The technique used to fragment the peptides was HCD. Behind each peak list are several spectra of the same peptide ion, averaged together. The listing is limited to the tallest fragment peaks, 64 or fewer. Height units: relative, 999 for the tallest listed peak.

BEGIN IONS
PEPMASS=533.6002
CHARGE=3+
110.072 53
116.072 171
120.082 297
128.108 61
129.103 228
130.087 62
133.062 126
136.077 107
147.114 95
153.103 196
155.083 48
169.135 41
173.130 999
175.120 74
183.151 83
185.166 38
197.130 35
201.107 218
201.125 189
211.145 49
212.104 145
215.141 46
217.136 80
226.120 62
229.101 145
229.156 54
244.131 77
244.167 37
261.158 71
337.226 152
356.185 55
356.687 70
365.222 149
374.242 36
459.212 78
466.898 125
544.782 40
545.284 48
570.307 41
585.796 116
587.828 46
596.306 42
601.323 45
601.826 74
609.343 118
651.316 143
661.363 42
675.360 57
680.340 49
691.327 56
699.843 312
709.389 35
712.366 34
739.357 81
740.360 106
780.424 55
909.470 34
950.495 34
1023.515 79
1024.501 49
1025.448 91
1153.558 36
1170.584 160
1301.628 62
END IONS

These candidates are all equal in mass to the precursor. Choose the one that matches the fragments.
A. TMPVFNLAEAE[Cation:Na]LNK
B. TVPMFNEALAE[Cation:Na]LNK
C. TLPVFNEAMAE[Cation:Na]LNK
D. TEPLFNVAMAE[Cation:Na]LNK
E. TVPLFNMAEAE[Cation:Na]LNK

TVPMFNEALAE[Cation:Na]LNK, candidate B.

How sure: high
What each peak is:
  120.082 imm. F
  129.103 y1-H2O
  130.087 y1-NH3
  147.114 y1
  169.135 VP-CO internal
  173.130 a2
  197.130 VP internal
  201.107 PM-CO internal
  201.125 b2
  229.101 PM internal
  244.131 y2-NH3
  261.158 y2
  374.242 y3
  466.898 y12^3
  585.796 y10^2
  596.306 y5
  651.316 y11^2
  691.327 y12-NH3^2
  699.843 y12^2
  709.389 y6
  780.424 y7
  909.470 y8
  1023.515 y9
  1024.501 y9 M+1
  1153.558 y10-NH3
  1170.584 y10
  1301.628 y11